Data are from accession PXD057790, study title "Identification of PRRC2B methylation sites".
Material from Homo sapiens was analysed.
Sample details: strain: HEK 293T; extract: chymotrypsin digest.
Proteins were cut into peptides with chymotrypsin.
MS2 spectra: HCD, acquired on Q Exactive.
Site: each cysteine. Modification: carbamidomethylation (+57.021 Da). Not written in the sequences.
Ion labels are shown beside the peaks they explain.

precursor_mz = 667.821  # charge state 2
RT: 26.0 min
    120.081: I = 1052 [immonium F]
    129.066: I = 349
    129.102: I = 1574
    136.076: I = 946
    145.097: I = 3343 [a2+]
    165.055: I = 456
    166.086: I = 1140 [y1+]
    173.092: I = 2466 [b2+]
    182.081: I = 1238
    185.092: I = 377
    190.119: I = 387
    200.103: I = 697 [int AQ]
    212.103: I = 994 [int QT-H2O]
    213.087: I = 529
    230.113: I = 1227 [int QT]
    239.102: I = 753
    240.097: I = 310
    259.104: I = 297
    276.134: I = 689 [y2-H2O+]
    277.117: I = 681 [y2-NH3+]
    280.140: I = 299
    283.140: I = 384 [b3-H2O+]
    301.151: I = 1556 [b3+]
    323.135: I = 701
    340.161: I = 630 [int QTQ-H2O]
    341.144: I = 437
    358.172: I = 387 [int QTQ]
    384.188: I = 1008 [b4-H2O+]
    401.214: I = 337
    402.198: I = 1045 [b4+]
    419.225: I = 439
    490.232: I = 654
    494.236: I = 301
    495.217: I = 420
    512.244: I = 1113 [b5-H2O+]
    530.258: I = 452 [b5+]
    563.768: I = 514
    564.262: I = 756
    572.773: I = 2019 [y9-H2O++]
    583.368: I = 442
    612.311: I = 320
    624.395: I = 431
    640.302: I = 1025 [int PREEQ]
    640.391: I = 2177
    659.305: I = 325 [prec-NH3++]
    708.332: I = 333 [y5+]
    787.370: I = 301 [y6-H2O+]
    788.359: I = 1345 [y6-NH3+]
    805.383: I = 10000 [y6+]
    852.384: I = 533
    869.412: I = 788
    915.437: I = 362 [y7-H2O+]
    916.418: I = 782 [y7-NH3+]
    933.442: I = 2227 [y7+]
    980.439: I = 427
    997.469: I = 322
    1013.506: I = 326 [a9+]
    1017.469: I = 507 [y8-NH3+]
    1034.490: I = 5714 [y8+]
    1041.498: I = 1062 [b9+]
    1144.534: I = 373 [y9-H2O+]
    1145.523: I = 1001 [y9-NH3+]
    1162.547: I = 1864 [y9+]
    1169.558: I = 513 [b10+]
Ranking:
#1 TAQTQPREEQF - very strong, 99%
Molecular formula: C56H87N17O21 | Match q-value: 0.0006 | Termini: one end was not made by the enzyme | Order not fixed by the main ion series: T1-A2, R7-E9